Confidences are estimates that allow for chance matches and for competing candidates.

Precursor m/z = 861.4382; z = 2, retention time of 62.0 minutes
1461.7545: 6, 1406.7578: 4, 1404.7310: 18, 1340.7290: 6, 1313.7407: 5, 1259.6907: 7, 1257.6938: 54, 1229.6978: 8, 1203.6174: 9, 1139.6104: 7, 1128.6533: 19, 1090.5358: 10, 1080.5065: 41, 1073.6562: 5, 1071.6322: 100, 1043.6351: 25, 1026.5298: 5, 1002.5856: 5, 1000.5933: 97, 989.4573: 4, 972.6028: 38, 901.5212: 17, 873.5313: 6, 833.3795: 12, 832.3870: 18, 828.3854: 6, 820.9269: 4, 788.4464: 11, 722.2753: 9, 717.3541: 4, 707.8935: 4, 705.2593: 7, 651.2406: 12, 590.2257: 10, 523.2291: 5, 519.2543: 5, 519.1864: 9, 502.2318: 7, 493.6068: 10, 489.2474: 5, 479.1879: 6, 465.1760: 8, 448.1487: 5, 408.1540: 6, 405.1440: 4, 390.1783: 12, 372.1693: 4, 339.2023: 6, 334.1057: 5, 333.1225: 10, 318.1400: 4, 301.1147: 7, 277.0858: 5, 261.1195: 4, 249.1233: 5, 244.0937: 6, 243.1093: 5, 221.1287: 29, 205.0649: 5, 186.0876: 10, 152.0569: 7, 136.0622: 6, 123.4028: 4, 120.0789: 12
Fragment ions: 261.1195 is y2 +QN | 318.1400 is y3 +G | 465.1760 is y4 +M(ox) | 651.2406 is y6 +GE | 722.2753 is y7 +A | 1090.5358 is y10 +RLV | 1203.6174 is y11 +I | 519.2543 is b5 | 788.4464 is b7 +IR | 901.5212 is b8 +L | 1000.5933 is b9 +V | 1071.6322 is b10 +A | 1128.6533 is b11 +G | 1257.6938 is b12 +E | 1404.7310 is b13 +M(ox) | 1461.7545 is b14 +G | 243.1093 is y2-H2O | 244.0937 is y2-NH3 | 301.1147 is y3-NH3 | 448.1487 is y4-NH3 | 1026.5298 is y10-CH4SO | 1139.6104 is y11-CH4SO | 502.2318 is b5-NH3 | 1340.7290 is b13-CH4SO | 873.5313 is a8 | 972.6028 is a9 | 1043.6351 is a10 | 1229.6978 is a12 | 186.0876 is internal GQ | 205.0649 is internal M(ox)G | 221.1287 is internal TF-CO | 249.1233 is internal TF | 277.0858 is internal EM(ox) | 333.1225 is internal M(ox)GQ | 334.1057 is internal GEM(ox) | 405.1440 is internal AGEM(ox) | 120.0789 is immonium F
Interpretation: GTFNVIRLVAGEM(ox)GQN 99%
Formula: C73H120N22O24S
Error: +3.0 ppm
Intensity explained: 73%
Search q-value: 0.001
Protein: 3-hydroxyacyl-CoA dehydrogenase type-2 (HSD17B10, Q99714)

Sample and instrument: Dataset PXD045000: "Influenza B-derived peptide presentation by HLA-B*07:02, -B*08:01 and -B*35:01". The sample derives from Homo sapiens. Experimental condition: strain: C1R.B*35:01; material: B-lymphoblastoid cells; genotype: transfected with HLA-B*35:01; treatment: uninfected; extract: HLA class I peptides immunopurified with W6/32 antibody; fraction: pool 6. No protease step here; the peptides were measured undigested. Instrument: Q Exactive.